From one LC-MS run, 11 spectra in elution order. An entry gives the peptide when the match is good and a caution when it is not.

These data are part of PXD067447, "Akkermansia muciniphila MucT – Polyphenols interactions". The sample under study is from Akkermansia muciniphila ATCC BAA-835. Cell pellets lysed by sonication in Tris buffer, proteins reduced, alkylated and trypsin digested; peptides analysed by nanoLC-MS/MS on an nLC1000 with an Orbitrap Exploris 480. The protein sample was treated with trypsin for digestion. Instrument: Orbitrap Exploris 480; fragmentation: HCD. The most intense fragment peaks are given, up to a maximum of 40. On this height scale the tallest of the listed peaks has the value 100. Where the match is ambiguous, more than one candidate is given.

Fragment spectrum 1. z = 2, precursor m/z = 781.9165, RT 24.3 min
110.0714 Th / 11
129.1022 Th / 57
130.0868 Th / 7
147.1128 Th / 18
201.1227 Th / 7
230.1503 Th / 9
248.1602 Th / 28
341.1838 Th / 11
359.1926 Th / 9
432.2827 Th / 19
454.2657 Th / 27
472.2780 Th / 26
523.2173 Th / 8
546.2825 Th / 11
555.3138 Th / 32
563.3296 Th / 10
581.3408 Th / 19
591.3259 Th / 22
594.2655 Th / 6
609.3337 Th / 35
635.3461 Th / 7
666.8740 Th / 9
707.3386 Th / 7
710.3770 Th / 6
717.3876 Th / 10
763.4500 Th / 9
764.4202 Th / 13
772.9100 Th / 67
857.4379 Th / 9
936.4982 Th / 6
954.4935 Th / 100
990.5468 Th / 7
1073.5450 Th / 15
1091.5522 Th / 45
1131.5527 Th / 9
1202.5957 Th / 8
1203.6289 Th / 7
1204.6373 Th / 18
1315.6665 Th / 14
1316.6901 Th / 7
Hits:
* ETKIHPFYDALTK - confident
Precursor error: +2.8 ppm; Matched intensity: 86%; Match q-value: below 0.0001
Labelled peaks:
110.0714 Th / 11 imm. H
129.1022 Th / 57 y1-H2O
130.0868 Th / 7 y1-NH3
147.1128 Th / 18 y1
201.1227 Th / 7 n/a
230.1503 Th / 9 y2-H2O
248.1602 Th / 28 y2
341.1838 Th / 11 b3-H2O
359.1926 Th / 9 b3
432.2827 Th / 19 y4
454.2657 Th / 27 b4-H2O
472.2780 Th / 26 b4
523.2173 Th / 8 int PFYD
546.2825 Th / 11 y9++
555.3138 Th / 32 n/a
563.3296 Th / 10 n/a
581.3408 Th / 19 a5
591.3259 Th / 22 b5-H2O
594.2655 Th / 6 n/a
609.3337 Th / 35 b5
635.3461 Th / 7 n/a
666.8740 Th / 9 y11++
707.3386 Th / 7 int PFYDAL
710.3770 Th / 6 y6
717.3876 Th / 10 y12++
763.4500 Th / 9 n/a
764.4202 Th / 13 n/a
772.9100 Th / 67 precursor-H2O++
857.4379 Th / 9 y7
936.4982 Th / 6 y8-H2O
954.4935 Th / 100 y8
990.5468 Th / 7 n/a
1073.5450 Th / 15 y9-H2O
1091.5522 Th / 45 y9
1131.5527 Th / 9 b9
1202.5957 Th / 8 b10
1203.6289 Th / 7 n/a
1204.6373 Th / 18 y10
1315.6665 Th / 14 b11
1316.6901 Th / 7 n/a

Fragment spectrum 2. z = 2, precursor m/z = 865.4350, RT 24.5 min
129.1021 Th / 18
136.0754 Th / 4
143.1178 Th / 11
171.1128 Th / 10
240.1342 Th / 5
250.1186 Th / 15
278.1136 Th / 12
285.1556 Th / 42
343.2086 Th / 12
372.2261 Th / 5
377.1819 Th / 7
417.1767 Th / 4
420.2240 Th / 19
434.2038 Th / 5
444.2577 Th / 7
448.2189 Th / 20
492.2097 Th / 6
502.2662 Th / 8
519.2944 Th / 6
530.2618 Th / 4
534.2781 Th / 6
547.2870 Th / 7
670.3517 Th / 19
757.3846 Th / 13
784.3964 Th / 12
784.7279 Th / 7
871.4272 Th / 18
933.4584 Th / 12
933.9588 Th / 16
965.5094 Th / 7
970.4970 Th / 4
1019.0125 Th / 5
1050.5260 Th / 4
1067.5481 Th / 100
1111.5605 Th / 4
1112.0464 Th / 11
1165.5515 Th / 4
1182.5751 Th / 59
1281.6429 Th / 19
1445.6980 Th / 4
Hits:
* GINYVDPVNSPETPAR as its M+1 isotope - fairly confident
Matched intensity: 78%
Labelled peaks:
129.1021 Th / 18 n/a
136.0754 Th / 4 imm. Y
143.1178 Th / 11 a2
171.1128 Th / 10 b2
240.1342 Th / 5 n/a
250.1186 Th / 15 int NY-CO
278.1136 Th / 12 int NY
285.1556 Th / 42 b3
343.2086 Th / 12 y3
372.2261 Th / 5 n/a
377.1819 Th / 7 int NYV
417.1767 Th / 4 n/a
420.2240 Th / 19 a4
434.2038 Th / 5 n/a
444.2577 Th / 7 y4
448.2189 Th / 20 b4
492.2097 Th / 6 int NYVD
502.2662 Th / 8 n/a
519.2944 Th / 6 a5
530.2618 Th / 4 b5-NH3
534.2781 Th / 6 y10++
547.2870 Th / 7 b5
670.3517 Th / 19 y6
757.3846 Th / 13 y7
784.3964 Th / 12 n/a
784.7279 Th / 7 n/a
871.4272 Th / 18 y8
933.4584 Th / 12 n/a
933.9588 Th / 16 n/a
965.5094 Th / 7 n/a
970.4970 Th / 4 y9
1019.0125 Th / 5 n/a
1050.5260 Th / 4 y10-NH3
1067.5481 Th / 100 y10
1111.5605 Th / 4 n/a
1112.0464 Th / 11 n/a
1165.5515 Th / 4 y11-NH3
1182.5751 Th / 59 y11
1281.6429 Th / 19 y12
1445.6980 Th / 4 n/a

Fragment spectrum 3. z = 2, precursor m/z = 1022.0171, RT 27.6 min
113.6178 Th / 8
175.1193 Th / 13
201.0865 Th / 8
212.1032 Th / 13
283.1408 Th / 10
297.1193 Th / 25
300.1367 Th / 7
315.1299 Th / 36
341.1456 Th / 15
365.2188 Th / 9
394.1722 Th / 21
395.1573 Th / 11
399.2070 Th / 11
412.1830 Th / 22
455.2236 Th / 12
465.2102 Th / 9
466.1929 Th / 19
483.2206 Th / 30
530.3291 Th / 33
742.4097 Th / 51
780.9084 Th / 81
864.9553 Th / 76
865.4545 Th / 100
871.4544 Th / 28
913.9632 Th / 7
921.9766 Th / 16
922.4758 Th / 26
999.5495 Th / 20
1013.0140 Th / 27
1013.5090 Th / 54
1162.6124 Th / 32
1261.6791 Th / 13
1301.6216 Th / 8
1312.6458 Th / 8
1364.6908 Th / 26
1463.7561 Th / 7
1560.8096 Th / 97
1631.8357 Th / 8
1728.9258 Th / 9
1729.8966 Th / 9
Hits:
* EANPAPVCVYKEPDLIER - confident
Precursor error: +2.6 ppm; Matched intensity: 94%; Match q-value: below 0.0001
Labelled peaks:
113.6178 Th / 8 n/a
175.1193 Th / 13 y1
201.0865 Th / 8 b2
212.1032 Th / 13 int NP
283.1408 Th / 10 int ANP
297.1193 Th / 25 b3-H2O
300.1367 Th / 7 int PVC
315.1299 Th / 36 b3
341.1456 Th / 15 n/a
365.2188 Th / 9 int PAPV
394.1722 Th / 21 b4-H2O
395.1573 Th / 11 b4-NH3
399.2070 Th / 11 int PVCV
412.1830 Th / 22 b4
455.2236 Th / 12 a5
465.2102 Th / 9 b5-H2O
466.1929 Th / 19 b5-NH3
483.2206 Th / 30 b5
530.3291 Th / 33 y4
742.4097 Th / 51 y6
780.9084 Th / 81 y13++
864.9553 Th / 76 y15++
865.4545 Th / 100 y15++ iso1
871.4544 Th / 28 y7
913.9632 Th / 7 n/a
921.9766 Th / 16 y16++
922.4758 Th / 26 y16++ iso1
999.5495 Th / 20 y8
1013.0140 Th / 27 precursor-H2O++
1013.5090 Th / 54 precursor-NH3++
1162.6124 Th / 32 y9
1261.6791 Th / 13 y10
1301.6216 Th / 8 b12
1312.6458 Th / 8 n/a
1364.6908 Th / 26 y11
1463.7561 Th / 7 y12
1560.8096 Th / 97 y13
1631.8357 Th / 8 y14
1728.9258 Th / 9 n/a
1729.8966 Th / 9 n/a

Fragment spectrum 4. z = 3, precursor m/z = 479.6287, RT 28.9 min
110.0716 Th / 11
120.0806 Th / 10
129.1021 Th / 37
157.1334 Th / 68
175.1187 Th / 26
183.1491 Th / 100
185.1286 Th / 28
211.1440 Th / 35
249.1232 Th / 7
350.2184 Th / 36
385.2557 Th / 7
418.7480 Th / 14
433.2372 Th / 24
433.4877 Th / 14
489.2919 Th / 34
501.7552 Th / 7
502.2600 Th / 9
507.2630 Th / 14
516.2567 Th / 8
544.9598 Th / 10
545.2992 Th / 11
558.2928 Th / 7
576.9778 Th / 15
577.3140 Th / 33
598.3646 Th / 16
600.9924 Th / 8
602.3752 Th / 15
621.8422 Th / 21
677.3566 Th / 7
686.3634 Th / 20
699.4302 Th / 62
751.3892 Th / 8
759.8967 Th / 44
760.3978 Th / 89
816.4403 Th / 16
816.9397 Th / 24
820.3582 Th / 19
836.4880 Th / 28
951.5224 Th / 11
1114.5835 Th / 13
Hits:
* RITLNLQNVPLR - fairly confident
Precursor error: +1.3 ppm; Matched intensity: 5%; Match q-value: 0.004
Labelled peaks:
110.0716 Th / 11 n/a
120.0806 Th / 10 n/a
129.1021 Th / 37 n/a
157.1334 Th / 68 n/a
175.1187 Th / 26 y1
183.1491 Th / 100 n/a
185.1286 Th / 28 n/a
211.1440 Th / 35 n/a
249.1232 Th / 7 n/a
350.2184 Th / 36 n/a
385.2557 Th / 7 y3
418.7480 Th / 14 n/a
433.2372 Th / 24 n/a
433.4877 Th / 14 n/a
489.2919 Th / 34 n/a
501.7552 Th / 7 n/a
502.2600 Th / 9 n/a
507.2630 Th / 14 n/a
516.2567 Th / 8 n/a
544.9598 Th / 10 n/a
545.2992 Th / 11 n/a
558.2928 Th / 7 n/a
576.9778 Th / 15 n/a
577.3140 Th / 33 n/a
598.3646 Th / 16 b5
600.9924 Th / 8 n/a
602.3752 Th / 15 n/a
621.8422 Th / 21 n/a
677.3566 Th / 7 n/a
686.3634 Th / 20 n/a
699.4302 Th / 62 n/a
751.3892 Th / 8 n/a
759.8967 Th / 44 n/a
760.3978 Th / 89 n/a
816.4403 Th / 16 n/a
816.9397 Th / 24 n/a
820.3582 Th / 19 n/a
836.4880 Th / 28 n/a
951.5224 Th / 11 n/a
1114.5835 Th / 13 n/a
Further peaks fit a co-eluting peptide: LAPIFEKYDHPLWKR, 4+, precursor 479.02. Ions: b2 185.1286, y3 489.2919, y4 602.3752, y5 699.4302, y6 836.4880, y7 951.5224, y8 1114.5835

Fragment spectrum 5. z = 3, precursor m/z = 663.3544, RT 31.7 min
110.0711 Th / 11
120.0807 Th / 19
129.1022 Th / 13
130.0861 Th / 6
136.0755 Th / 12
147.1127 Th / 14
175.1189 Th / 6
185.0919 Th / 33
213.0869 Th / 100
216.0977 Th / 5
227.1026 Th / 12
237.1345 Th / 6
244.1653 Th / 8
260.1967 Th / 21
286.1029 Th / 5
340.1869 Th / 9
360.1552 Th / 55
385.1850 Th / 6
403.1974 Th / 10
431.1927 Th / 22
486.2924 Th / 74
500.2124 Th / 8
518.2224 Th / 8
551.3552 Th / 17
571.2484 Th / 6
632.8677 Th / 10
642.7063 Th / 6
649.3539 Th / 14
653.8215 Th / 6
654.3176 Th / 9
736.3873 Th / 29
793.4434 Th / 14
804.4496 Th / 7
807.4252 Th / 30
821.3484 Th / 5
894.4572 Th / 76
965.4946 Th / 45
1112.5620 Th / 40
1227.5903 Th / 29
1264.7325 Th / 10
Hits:
* ESSVPSHPPASFTLPPLPK - fairly confident
Precursor error: -0.1 ppm; Matched intensity: 16%; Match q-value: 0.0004
Labelled peaks:
110.0711 Th / 11 imm. H
120.0807 Th / 19 imm. F
129.1022 Th / 13 y1-H2O
130.0861 Th / 6 y1-NH3
136.0755 Th / 12 n/a
147.1127 Th / 14 y1
175.1189 Th / 6 n/a
185.0919 Th / 33 n/a
213.0869 Th / 100 n/a
216.0977 Th / 5 n/a
227.1026 Th / 12 n/a
237.1345 Th / 6 n/a
244.1653 Th / 8 y2
260.1967 Th / 21 n/a
286.1029 Th / 5 b3-H2O
340.1869 Th / 9 n/a
360.1552 Th / 55 n/a
385.1850 Th / 6 n/a
403.1974 Th / 10 n/a
431.1927 Th / 22 n/a
486.2924 Th / 74 n/a
500.2124 Th / 8 n/a
518.2224 Th / 8 n/a
551.3552 Th / 17 y5
571.2484 Th / 6 n/a
632.8677 Th / 10 y12++
642.7063 Th / 6 n/a
649.3539 Th / 14 n/a
653.8215 Th / 6 n/a
654.3176 Th / 9 n/a
736.3873 Th / 29 n/a
793.4434 Th / 14 y15++
804.4496 Th / 7 n/a
807.4252 Th / 30 n/a
821.3484 Th / 5 n/a
894.4572 Th / 76 n/a
965.4946 Th / 45 n/a
1112.5620 Th / 40 n/a
1227.5903 Th / 29 n/a
1264.7325 Th / 10 y12

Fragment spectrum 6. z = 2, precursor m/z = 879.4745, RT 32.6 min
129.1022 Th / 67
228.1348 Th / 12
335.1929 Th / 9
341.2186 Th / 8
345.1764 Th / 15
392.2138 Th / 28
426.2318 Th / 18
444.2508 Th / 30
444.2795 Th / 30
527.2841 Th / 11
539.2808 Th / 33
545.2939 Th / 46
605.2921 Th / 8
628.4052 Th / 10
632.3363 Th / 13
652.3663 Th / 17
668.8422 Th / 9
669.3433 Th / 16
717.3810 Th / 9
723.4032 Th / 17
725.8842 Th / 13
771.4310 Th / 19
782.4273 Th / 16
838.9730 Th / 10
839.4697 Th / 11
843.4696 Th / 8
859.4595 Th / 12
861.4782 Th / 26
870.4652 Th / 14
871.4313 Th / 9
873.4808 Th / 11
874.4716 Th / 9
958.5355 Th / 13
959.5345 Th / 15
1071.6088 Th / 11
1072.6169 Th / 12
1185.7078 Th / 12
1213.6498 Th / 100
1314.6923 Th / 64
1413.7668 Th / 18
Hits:
* SEKVTPEIMDALPSLK - fairly confident
Precursor error: +3.6 ppm; Matched intensity: 56%; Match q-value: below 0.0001
Labelled peaks:
129.1022 Th / 67 y1-H2O
228.1348 Th / 12 n/a
335.1929 Th / 9 n/a
341.2186 Th / 8 n/a
345.1764 Th / 15 b3
392.2138 Th / 28 n/a
426.2318 Th / 18 b4-H2O
444.2508 Th / 30 b4
444.2795 Th / 30 y4
527.2841 Th / 11 b5-H2O
539.2808 Th / 33 n/a
545.2939 Th / 46 b5
605.2921 Th / 8 n/a
628.4052 Th / 10 y6
632.3363 Th / 13 n/a
652.3663 Th / 17 n/a
668.8422 Th / 9 n/a
669.3433 Th / 16 n/a
717.3810 Th / 9 n/a
723.4032 Th / 17 n/a
725.8842 Th / 13 n/a
771.4310 Th / 19 y14++
782.4273 Th / 16 n/a
838.9730 Th / 10 n/a
839.4697 Th / 11 n/a
843.4696 Th / 8 n/a
859.4595 Th / 12 n/a
861.4782 Th / 26 n/a
870.4652 Th / 14 precursor-H2O++
871.4313 Th / 9 n/a
873.4808 Th / 11 n/a
874.4716 Th / 9 y8
958.5355 Th / 13 n/a
959.5345 Th / 15 n/a
1071.6088 Th / 11 n/a
1072.6169 Th / 12 n/a
1185.7078 Th / 12 n/a
1213.6498 Th / 100 y11
1314.6923 Th / 64 y12
1413.7668 Th / 18 y13
Further peaks fit a co-eluting peptide: KGFNNTRFQDKILIVNLSQLER, 3+, precursor 878.49. Ions: y5 632.3363, y7 859.4595, y8 958.5355, y9 1071.6088

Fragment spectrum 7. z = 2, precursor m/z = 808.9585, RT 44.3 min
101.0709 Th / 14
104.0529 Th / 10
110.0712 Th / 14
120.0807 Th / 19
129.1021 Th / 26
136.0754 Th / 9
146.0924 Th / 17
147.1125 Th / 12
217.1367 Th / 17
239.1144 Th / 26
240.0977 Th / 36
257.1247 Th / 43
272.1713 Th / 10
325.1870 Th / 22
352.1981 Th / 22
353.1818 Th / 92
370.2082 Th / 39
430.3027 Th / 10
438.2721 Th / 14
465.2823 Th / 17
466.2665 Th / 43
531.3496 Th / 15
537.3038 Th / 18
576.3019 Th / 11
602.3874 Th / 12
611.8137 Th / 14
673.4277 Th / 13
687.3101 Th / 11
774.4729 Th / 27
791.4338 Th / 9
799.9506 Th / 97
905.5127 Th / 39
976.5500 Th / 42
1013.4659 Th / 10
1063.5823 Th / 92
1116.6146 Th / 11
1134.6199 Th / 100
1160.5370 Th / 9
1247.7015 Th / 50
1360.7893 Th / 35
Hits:
* QQLLASAMTAATALVK - confident
Precursor error: +3.5 ppm; Matched intensity: 83%; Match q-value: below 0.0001
Labelled peaks:
101.0709 Th / 14 a1
104.0529 Th / 10 imm. M
110.0712 Th / 14 n/a
120.0807 Th / 19 n/a
129.1021 Th / 26 y1-H2O
136.0754 Th / 9 n/a
146.0924 Th / 17 n/a
147.1125 Th / 12 y1
217.1367 Th / 17 n/a
239.1144 Th / 26 b2-H2O
240.0977 Th / 36 b2-NH3
257.1247 Th / 43 b2
272.1713 Th / 10 n/a
325.1870 Th / 22 n/a
352.1981 Th / 22 b3-H2O
353.1818 Th / 92 b3-NH3
370.2082 Th / 39 b3
430.3027 Th / 10 y4
438.2721 Th / 14 n/a
465.2823 Th / 17 b4-H2O
466.2665 Th / 43 b4-NH3
531.3496 Th / 15 y5
537.3038 Th / 18 b5-NH3
576.3019 Th / 11 n/a
602.3874 Th / 12 y6
611.8137 Th / 14 n/a
673.4277 Th / 13 y7
687.3101 Th / 11 n/a
774.4729 Th / 27 y8
791.4338 Th / 9 n/a
799.9506 Th / 97 precursor-H2O++
905.5127 Th / 39 y9
976.5500 Th / 42 y10
1013.4659 Th / 10 n/a
1063.5823 Th / 92 y11
1116.6146 Th / 11 y12-H2O
1134.6199 Th / 100 y12
1160.5370 Th / 9 n/a
1247.7015 Th / 50 y13
1360.7893 Th / 35 y14

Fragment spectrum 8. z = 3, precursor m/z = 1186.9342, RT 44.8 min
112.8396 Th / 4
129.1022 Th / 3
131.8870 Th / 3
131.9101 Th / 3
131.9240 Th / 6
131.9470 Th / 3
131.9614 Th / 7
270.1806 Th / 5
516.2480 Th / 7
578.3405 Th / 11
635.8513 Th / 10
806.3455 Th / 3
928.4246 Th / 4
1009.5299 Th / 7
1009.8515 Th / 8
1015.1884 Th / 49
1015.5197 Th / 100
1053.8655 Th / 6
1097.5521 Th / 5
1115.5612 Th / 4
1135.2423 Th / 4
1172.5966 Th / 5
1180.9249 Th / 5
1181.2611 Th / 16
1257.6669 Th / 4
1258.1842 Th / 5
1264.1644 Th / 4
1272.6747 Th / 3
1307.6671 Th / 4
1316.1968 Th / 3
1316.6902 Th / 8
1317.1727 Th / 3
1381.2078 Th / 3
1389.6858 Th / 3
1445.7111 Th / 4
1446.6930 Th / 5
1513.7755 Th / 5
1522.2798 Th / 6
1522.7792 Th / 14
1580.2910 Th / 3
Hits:
* VGLMDPWESPYYIILNANPDDRTPRVQVGSR - tentative
Labelled peaks:
112.8396 Th / 4 n/a
129.1022 Th / 3 a2
131.8870 Th / 3 n/a
131.9101 Th / 3 n/a
131.9240 Th / 6 n/a
131.9470 Th / 3 n/a
131.9614 Th / 7 n/a
270.1806 Th / 5 b3
516.2480 Th / 7 b5
578.3405 Th / 11 y10++
635.8513 Th / 10 y11++
806.3455 Th / 3 n/a
928.4246 Th / 4 b8
1009.5299 Th / 7 n/a
1009.8515 Th / 8 n/a
1015.1884 Th / 49 n/a
1015.5197 Th / 100 n/a
1053.8655 Th / 6 n/a
1097.5521 Th / 5 n/a
1115.5612 Th / 4 n/a
1135.2423 Th / 4 n/a
1172.5966 Th / 5 n/a
1180.9249 Th / 5 precursor-H2O+++
1181.2611 Th / 16 precursor-NH3+++
1257.6669 Th / 4 n/a
1258.1842 Th / 5 n/a
1264.1644 Th / 4 y22-NH3++
1272.6747 Th / 3 y22++
1307.6671 Th / 4 y23-NH3++
1316.1968 Th / 3 y23++
1316.6902 Th / 8 y23++ iso1
1317.1727 Th / 3 n/a
1381.2078 Th / 3 n/a
1389.6858 Th / 3 n/a
1445.7111 Th / 4 n/a
1446.6930 Th / 5 n/a
1513.7755 Th / 5 y26-NH3++
1522.2798 Th / 6 y26++
1522.7792 Th / 14 y26++ iso1
1580.2910 Th / 3 n/a

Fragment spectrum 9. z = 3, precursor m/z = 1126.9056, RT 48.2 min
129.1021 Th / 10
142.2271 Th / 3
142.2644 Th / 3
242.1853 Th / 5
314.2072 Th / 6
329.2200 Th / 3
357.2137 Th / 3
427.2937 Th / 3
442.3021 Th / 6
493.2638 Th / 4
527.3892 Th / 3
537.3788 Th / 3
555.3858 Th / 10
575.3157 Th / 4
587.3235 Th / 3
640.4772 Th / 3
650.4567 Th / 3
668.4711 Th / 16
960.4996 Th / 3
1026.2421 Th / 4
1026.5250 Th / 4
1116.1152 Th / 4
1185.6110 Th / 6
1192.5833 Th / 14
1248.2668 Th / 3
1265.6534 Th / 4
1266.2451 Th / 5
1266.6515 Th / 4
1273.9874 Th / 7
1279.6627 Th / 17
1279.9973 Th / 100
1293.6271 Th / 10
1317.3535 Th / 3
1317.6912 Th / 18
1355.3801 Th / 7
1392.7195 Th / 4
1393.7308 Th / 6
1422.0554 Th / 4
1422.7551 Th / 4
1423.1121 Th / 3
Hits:
* AVVSMVTTSSLCPNNLGQALVTPYLEDGTLER - tentative
Labelled peaks:
129.1021 Th / 10 n/a
142.2271 Th / 3 n/a
142.2644 Th / 3 n/a
242.1853 Th / 5 a3
314.2072 Th / 6 n/a
329.2200 Th / 3 a4
357.2137 Th / 3 b4
427.2937 Th / 3 n/a
442.3021 Th / 6 n/a
493.2638 Th / 4 n/a
527.3892 Th / 3 n/a
537.3788 Th / 3 n/a
555.3858 Th / 10 n/a
575.3157 Th / 4 y5
587.3235 Th / 3 b6
640.4772 Th / 3 n/a
650.4567 Th / 3 n/a
668.4711 Th / 16 n/a
960.4996 Th / 3 n/a
1026.2421 Th / 4 n/a
1026.5250 Th / 4 n/a
1116.1152 Th / 4 n/a
1185.6110 Th / 6 n/a
1192.5833 Th / 14 y10
1248.2668 Th / 3 n/a
1265.6534 Th / 4 n/a
1266.2451 Th / 5 n/a
1266.6515 Th / 4 n/a
1273.9874 Th / 7 n/a
1279.6627 Th / 17 n/a
1279.9973 Th / 100 n/a
1293.6271 Th / 10 y11
1317.3535 Th / 3 n/a
1317.6912 Th / 18 n/a
1355.3801 Th / 7 n/a
1392.7195 Th / 4 n/a
1393.7308 Th / 6 n/a
1422.0554 Th / 4 n/a
1422.7551 Th / 4 n/a
1423.1121 Th / 3 n/a

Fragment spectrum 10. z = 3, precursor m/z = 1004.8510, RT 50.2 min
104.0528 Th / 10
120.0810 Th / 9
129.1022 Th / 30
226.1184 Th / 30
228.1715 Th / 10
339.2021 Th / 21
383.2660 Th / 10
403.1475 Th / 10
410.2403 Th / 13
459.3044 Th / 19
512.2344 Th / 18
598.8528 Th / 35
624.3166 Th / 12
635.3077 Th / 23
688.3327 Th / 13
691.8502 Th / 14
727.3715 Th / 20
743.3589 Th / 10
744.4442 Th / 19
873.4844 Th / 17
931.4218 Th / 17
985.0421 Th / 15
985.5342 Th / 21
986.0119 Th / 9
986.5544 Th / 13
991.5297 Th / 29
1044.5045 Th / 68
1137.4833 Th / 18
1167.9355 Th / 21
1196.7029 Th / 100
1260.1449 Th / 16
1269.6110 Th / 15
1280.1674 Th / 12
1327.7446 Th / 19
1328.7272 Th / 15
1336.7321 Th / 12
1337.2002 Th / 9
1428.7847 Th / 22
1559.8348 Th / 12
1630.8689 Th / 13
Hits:
* DLQKEEGMLPQIAMTMPLLEGLDGVRK - fairly confident
Precursor error: -6.0 ppm; Matched intensity: 70%; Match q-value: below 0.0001
Labelled peaks:
104.0528 Th / 10 imm. M
120.0810 Th / 9 n/a
129.1022 Th / 30 y1-H2O
226.1184 Th / 30 int PQ
228.1715 Th / 10 n/a
339.2021 Th / 21 int LPQ
383.2660 Th / 10 n/a
403.1475 Th / 10 n/a
410.2403 Th / 13 int PQIA
459.3044 Th / 19 y4
512.2344 Th / 18 n/a
598.8528 Th / 35 y11++
624.3166 Th / 12 n/a
635.3077 Th / 23 b11++
688.3327 Th / 13 n/a
691.8502 Th / 14 b12++
727.3715 Th / 20 b13++
743.3589 Th / 10 b6
744.4442 Th / 19 y7
873.4844 Th / 17 y8
931.4218 Th / 17 b8
985.0421 Th / 15 y18++
985.5342 Th / 21 n/a
986.0119 Th / 9 n/a
986.5544 Th / 13 y9
991.5297 Th / 29 n/a
1044.5045 Th / 68 b9
1137.4833 Th / 18 n/a
1167.9355 Th / 21 n/a
1196.7029 Th / 100 y11
1260.1449 Th / 16 n/a
1269.6110 Th / 15 b11
1280.1674 Th / 12 n/a
1327.7446 Th / 19 y12
1328.7272 Th / 15 n/a
1336.7321 Th / 12 n/a
1337.2002 Th / 9 n/a
1428.7847 Th / 22 y13
1559.8348 Th / 12 y14
1630.8689 Th / 13 y15

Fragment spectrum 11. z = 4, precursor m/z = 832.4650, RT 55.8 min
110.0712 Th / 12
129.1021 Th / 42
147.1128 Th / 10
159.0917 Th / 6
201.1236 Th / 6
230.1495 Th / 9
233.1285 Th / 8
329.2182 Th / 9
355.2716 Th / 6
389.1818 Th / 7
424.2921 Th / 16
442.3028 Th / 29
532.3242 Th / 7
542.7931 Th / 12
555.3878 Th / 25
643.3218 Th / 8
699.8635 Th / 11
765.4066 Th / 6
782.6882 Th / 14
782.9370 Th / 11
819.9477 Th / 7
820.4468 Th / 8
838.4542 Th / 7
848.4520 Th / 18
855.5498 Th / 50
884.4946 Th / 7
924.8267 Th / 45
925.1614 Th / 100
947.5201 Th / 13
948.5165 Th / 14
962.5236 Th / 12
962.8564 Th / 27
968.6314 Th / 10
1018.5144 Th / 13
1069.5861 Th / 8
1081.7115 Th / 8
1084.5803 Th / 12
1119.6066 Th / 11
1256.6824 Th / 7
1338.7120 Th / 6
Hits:
* VTKLLPYGAFVELEKGVEGLVHVSELSWVK - fairly confident
Precursor error: -0.5 ppm; Matched intensity: 72%; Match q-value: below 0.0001
Labelled peaks:
110.0712 Th / 12 imm. H
129.1021 Th / 42 y1-H2O
147.1128 Th / 10 y1
159.0917 Th / 6 imm. W
201.1236 Th / 6 b2
230.1495 Th / 9 int TK
233.1285 Th / 8 n/a
329.2182 Th / 9 b3
355.2716 Th / 6 int KLL
389.1818 Th / 7 int PYGA
424.2921 Th / 16 b4-H2O
442.3028 Th / 29 b4
532.3242 Th / 7 n/a
542.7931 Th / 12 y9++
555.3878 Th / 25 b5
643.3218 Th / 8 n/a
699.8635 Th / 11 n/a
765.4066 Th / 6 n/a
782.6882 Th / 14 n/a
782.9370 Th / 11 n/a
819.9477 Th / 7 y15++
820.4468 Th / 8 y15++ iso1
838.4542 Th / 7 n/a
848.4520 Th / 18 y7
855.5498 Th / 50 n/a
884.4946 Th / 7 n/a
924.8267 Th / 45 y25+++
925.1614 Th / 100 y25+++ iso1
947.5201 Th / 13 y8
948.5165 Th / 14 y17++
962.5236 Th / 12 y26+++
962.8564 Th / 27 y26+++ iso1
968.6314 Th / 10 n/a
1018.5144 Th / 13 n/a
1069.5861 Th / 8 y19++
1081.7115 Th / 8 n/a
1084.5803 Th / 12 y9
1119.6066 Th / 11 n/a
1256.6824 Th / 7 y23++
1338.7120 Th / 6 n/a